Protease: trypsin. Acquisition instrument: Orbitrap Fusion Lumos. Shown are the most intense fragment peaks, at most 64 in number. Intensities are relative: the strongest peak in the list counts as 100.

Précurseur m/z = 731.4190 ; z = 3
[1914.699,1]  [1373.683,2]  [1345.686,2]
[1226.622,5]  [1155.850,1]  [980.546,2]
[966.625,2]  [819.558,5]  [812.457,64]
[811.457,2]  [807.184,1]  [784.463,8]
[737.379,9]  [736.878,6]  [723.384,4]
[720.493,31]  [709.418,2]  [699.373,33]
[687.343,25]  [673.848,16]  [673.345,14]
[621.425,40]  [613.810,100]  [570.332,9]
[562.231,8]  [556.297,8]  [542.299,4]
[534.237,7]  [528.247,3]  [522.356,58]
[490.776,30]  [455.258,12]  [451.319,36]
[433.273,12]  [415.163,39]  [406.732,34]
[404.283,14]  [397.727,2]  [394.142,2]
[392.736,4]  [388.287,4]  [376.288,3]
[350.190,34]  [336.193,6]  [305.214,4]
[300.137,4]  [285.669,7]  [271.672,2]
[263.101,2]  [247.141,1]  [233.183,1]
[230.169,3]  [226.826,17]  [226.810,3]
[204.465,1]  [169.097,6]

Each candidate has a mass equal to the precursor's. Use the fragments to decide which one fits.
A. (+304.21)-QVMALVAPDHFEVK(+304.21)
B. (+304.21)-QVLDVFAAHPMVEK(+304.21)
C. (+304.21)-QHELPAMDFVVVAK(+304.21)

C - (+304.21)-QHELPAMDFVVVAK(+304.21). The counts of b and y ions that match are 2 for A, 2 for B and 22 for C.

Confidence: 99%
Fragment ions:
- 169.097: int. PA
- 247.141: int. FV
- 263.101: int. DF
- 285.669: b2²⁺
- 300.137: int. PAM
- 305.214: intact tag
- 350.190: b3²⁺
- 394.142: int. MDF
- 397.727: b4-H2O²⁺
- 406.732: b4²⁺
- 415.163: int. PAMD
- 433.273: b1
- 451.319: y1
- 455.258: b5²⁺
- 490.776: b6²⁺
- 522.356: y2
- 556.297: b7²⁺
- 562.231: int. PAMDF
- 570.332: b2
- 613.810: b8²⁺
- 621.425: y3
- 687.343: b9²⁺
- 699.373: b3
- 720.493: y4
- 736.878: b10²⁺
- 737.379: b10²⁺ M+1
- 784.463: a4
- 812.457: b4
- 819.558: y5
- 966.625: y6
- 980.546: b6
- 1226.622: b8
- 1345.686: a9
- 1373.683: b9